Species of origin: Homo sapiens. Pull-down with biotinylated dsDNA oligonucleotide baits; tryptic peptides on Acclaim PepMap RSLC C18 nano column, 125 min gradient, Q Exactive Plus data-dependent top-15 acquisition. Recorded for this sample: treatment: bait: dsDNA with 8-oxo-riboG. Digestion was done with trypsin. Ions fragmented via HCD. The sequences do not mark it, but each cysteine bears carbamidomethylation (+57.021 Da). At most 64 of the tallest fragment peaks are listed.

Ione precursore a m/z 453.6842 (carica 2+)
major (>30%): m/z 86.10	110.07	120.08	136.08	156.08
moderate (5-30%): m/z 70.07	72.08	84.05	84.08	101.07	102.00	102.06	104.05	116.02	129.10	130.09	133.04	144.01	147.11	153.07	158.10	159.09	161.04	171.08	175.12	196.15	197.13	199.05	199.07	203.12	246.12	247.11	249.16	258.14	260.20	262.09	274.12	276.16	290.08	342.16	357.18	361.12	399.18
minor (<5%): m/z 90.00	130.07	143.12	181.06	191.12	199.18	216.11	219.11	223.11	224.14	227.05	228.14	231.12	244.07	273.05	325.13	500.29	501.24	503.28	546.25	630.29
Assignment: CEAFGWH, probability 95%
Mass error: +5.3 ppm; Matched intensity: 39%; Species: Homo sapiens; Order taken from the database: C1-E2
Fragment ions: y1+ at 156.08, y2+ at 342.16, y3+ at 399.18, y4+ at 546.25, b2+ at 290.08, b3+ at 361.12, a1+ at 133.04, a2+ at 262.09, Imm-E-H2O at 84.05, Imm-E at 102.06, Imm-H at 110.07, Imm-F at 120.08, Imm-W at 159.09